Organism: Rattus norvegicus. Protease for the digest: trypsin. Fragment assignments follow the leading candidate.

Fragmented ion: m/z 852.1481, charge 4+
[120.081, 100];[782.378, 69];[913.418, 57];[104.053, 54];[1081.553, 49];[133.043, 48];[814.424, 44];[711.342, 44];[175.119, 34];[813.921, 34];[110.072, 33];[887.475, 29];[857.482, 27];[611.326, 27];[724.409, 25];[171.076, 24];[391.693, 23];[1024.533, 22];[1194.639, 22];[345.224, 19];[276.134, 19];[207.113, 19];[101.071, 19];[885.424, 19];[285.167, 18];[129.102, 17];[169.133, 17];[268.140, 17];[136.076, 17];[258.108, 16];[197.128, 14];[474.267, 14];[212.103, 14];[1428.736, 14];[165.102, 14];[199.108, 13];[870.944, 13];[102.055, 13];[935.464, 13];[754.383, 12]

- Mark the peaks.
  175.119 y1 +R
345.224 y3 +VA
474.267 y4 +E
611.326 y5 +H
724.409 y6 +L
887.475 y7 +Y
1024.533 y8 +H
1081.553 y9 +G
1194.639 y10 +L
1428.736 y12 +SF
813.921 y14²⁺ +PT
870.944 y15²⁺ +N
935.464 y16²⁺ +E
285.167 b2 +QR
711.342 b6
782.378 b7 +A
391.693 b7²⁺
913.418 b8 +M
268.140 b2-NH3
101.071 a1
754.383 a7
885.424 a8
199.108 int. PT
212.103 int. NP
258.108 int. QE
276.134 int. FQ
102.055 E immonium
104.053 M immonium
110.072 H immonium
120.081 F immonium
133.043 C(cam) immonium
136.076 Y immonium
814.424 y14²⁺ isotope

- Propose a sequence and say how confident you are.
  QRPEAEAMC(+57.02)TSFQENPTSFLGHYLHEVAR
Probability: 0.95